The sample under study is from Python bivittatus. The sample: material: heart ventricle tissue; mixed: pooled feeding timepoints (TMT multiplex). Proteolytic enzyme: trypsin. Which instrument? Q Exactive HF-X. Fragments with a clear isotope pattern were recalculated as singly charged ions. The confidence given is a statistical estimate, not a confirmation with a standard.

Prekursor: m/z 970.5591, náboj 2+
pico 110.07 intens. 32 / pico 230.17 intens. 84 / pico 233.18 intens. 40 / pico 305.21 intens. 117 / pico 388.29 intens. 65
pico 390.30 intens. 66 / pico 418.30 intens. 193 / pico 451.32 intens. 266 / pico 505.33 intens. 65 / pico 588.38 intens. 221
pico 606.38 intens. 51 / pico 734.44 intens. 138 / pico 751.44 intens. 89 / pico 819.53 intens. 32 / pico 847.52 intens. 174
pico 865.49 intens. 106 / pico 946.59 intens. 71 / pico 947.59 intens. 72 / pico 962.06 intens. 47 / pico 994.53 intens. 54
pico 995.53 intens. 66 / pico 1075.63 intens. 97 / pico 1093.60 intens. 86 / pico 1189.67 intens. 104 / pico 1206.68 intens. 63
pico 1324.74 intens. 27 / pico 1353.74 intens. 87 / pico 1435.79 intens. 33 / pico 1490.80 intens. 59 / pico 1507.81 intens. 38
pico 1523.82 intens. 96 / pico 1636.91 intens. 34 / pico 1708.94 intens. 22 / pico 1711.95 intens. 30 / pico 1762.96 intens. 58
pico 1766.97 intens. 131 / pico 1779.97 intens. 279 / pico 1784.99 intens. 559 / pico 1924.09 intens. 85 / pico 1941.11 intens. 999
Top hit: [TMTpro]-LSTQLVENYHK[TMTpro]
P(correct): 0.99
Runners-up: nothing close
Calculated monoisotopic mass: 1939.1024 Da
Precursor error: +0.6 ppm
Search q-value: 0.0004
Taxon: Python bivittatus
Measured neutral mass: 1939.104 Da
Assignments:
pico 110.07 intens. 32 "imm(H)" / pico 230.17 intens. 84 "none" / pico 233.18 intens. 40 "none" / pico 305.21 intens. 117 "cleaved tag" / pico 388.29 intens. 65 "none"
pico 390.30 intens. 66 "a1" / pico 418.30 intens. 193 "b1" / pico 451.32 intens. 266 "y1" / pico 505.33 intens. 65 "b2" / pico 588.38 intens. 221 "y2"
pico 606.38 intens. 51 "b3" / pico 734.44 intens. 138 "b4" / pico 751.44 intens. 89 "y3" / pico 819.53 intens. 32 "a5" / pico 847.52 intens. 174 "b5"
pico 865.49 intens. 106 "y4" / pico 946.59 intens. 71 "b6" / pico 947.59 intens. 72 "b6 13C" / pico 962.06 intens. 47 "none" / pico 994.53 intens. 54 "y5"
pico 995.53 intens. 66 "y5 13C" / pico 1075.63 intens. 97 "b7" / pico 1093.60 intens. 86 "y6" / pico 1189.67 intens. 104 "b8" / pico 1206.68 intens. 63 "y7"
pico 1324.74 intens. 27 "none" / pico 1353.74 intens. 87 "none" / pico 1435.79 intens. 33 "y9" / pico 1490.80 intens. 59 "none" / pico 1507.81 intens. 38 "none"
pico 1523.82 intens. 96 "none" / pico 1636.91 intens. 34 "none" / pico 1708.94 intens. 22 "none" / pico 1711.95 intens. 30 "none" / pico 1762.96 intens. 58 "none"
pico 1766.97 intens. 131 "none" / pico 1779.97 intens. 279 "none" / pico 1784.99 intens. 559 "none" / pico 1924.09 intens. 85 "none" / pico 1941.11 intens. 999 "none"